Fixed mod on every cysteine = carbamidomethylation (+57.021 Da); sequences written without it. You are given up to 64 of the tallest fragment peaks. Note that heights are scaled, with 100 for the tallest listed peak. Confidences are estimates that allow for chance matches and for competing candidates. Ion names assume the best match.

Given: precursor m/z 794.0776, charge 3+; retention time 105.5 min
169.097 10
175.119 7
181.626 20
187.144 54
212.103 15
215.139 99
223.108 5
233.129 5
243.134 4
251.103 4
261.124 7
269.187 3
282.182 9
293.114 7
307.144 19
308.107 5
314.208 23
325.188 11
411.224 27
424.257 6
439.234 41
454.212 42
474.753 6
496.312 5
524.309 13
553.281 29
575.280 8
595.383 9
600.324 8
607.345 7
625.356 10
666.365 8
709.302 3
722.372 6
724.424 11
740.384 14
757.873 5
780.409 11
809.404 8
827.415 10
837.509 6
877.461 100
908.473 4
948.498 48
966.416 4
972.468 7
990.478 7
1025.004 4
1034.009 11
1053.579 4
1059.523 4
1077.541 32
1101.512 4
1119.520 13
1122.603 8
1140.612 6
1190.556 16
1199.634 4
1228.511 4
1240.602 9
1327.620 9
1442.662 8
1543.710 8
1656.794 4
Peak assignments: 307.14 [y2]; 454.21 [y3]; 553.28 [y4]; 666.37 [y5]; 780.41 [y6]; 877.46 [y7]; 439.23 [y7++]; 948.50 [y8]; 474.75 [y8++]; 1077.54 [y9]; 1240.60 [y10]; 1442.66 [y12]; 1543.71 [y13]; 1656.79 [y14]; 1034.01 [y18++]; 215.14 [b2]; 314.21 [b3]; 595.38 [b6]; 724.42 [b7]; 837.51 [b8]; 1053.58 [b10]; 1140.61 [b11]; 1059.52 [y9-H2O]; 1025.00 [y18-H2O++]; 1122.60 [b11-H2O]; 187.14 [a2]; 169.10 [int(PA)]; 212.10 [int(PN)]; 223.11 [int(SY-CO)]; 243.13 [int(LE)]; 251.10 [int(SY)]; 282.18 [int(PAL)]; 293.11 [int(YE)]; 308.11 [int(FC)]; 325.19 [int(PNI)]; 411.22 [int(PALE)]; 424.26 [int(PNIV)]; 524.31 [int(PALEL)]; 625.36 [int(PALELT)]
Matches:
  TLVPALELTDSYEAPNIVFCK, high
Mods: only the fixed ones; Explained intensity: 79%; Backbone bonds with an ion: 16 of 20; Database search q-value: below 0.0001; Observed mass: 2379.211 Da; Residues whose order the peaks leave open: T1-L2, P4-L6, C20-K21

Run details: organism=Cricetulus griseus. Digest: trypsin. The peptide ions were fragmented by HCD; the mass spectrometer was Orbitrap Eclipse.